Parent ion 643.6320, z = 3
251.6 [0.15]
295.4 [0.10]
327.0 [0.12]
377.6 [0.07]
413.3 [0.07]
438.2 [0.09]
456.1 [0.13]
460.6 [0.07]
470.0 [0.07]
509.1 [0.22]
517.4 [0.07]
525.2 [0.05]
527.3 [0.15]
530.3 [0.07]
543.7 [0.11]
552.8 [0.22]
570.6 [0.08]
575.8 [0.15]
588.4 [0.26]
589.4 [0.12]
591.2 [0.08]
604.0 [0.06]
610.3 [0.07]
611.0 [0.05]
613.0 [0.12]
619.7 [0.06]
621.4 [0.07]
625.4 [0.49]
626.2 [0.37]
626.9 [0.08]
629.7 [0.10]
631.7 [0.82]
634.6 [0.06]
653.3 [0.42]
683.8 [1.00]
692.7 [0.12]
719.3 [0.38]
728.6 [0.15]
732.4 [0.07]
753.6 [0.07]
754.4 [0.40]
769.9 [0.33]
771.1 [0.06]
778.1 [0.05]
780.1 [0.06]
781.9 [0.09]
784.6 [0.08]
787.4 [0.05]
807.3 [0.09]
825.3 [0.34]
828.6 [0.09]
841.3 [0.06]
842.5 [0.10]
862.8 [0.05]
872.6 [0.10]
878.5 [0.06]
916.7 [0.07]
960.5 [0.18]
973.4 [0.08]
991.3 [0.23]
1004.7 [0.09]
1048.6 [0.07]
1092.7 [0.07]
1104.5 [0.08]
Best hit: EGWTAFDALIATPDM(+15.99)M(+15.99)K - 98%
Mods: oxidation on M15 and oxidation on M16 | Molecular formula: C85H129N19O28S2 | Calculated mass: 1927.8696 Da | Explained intensity: 31% | Cleavages seen: 7 of 16 | Observed mass: 1927.874 Da | Residues whose order the peaks leave open: E1-T4, A5-D7, P13-K17
Assignments:
653.3,y5
754.4,y6
825.3,y7
769.9,y14-H2O++
588.4,b11++
991.3,b9
552.8,b10++ or y10-H2O++
527.3,b5-H2O
728.6,y13++
456.1,b4-H2O
807.3,b7
1104.5,b10
973.4,b9-H2O
470.0,y8++
413.3,y7++
878.5,b8

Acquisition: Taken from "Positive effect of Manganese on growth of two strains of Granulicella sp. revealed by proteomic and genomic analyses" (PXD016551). This one is from Granulicella sp. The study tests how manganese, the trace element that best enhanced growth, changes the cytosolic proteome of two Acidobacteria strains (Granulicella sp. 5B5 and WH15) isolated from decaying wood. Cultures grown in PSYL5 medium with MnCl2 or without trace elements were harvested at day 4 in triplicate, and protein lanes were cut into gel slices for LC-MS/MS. Experimental condition: strain: WH15; genome: CP042596; material: cells (cytosolic protein extract); time: day 4 of growth; medium: PSYL5 medium. The proteins underwent trypsin digestion. The mass spectrometer used was LTQ Orbitrap Velos, with CID as the fragmentation method. Fragments were measured at unit resolution, so match them within 0.5 m/z.